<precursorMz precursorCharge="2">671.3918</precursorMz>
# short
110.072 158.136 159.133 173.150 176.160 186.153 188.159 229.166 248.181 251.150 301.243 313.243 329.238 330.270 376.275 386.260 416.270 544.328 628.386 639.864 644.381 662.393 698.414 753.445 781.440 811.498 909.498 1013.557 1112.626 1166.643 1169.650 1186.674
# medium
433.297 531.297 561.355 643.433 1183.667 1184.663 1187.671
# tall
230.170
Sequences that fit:
  (tmt)-VSDLHQGK(tmt) - almost certain
PTMs: a TMT 6/10/11-plex tag on the N-terminus and a TMT 6/10/11-plex tag on K8
Chemical formula: C53[13C]8H102N14[15N]2O17
Theoretical neutral mass: 1340.7818 Da
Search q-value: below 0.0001
From protein: Myomesin 2 (MYOM2, F7AS17)
Residues: 874-881
Organism: Equus caballus
Marked peaks: 110.07 imm H, 230.17 cleaved tag, 301.24 a(1), 329.24 b(1), 376.28 y(1), 416.27 b(2), 433.30 y(2), 531.30 b(3), 544.33 y(3)-17, 561.36 y(3), 644.38 b(4), 662.39 precursor-18(2+), 698.41 y(4), 753.45 a(5), 781.44 b(5), 811.50 y(5), 909.50 b(6), 1013.56 y(7)

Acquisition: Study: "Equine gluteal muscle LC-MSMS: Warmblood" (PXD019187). This sample is of Equus caballus origin. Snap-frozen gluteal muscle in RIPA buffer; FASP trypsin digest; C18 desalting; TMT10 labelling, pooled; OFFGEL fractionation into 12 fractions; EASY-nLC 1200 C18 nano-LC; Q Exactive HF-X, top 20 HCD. Sample details: strain: Warmblood; material: gluteus medius muscle; mixed groups: myofibrillar myopathy and control horses in one TMT10 set; extract: RIPA buffer protein extract, tryptic peptides. Peptides were generated by digestion with trypsin.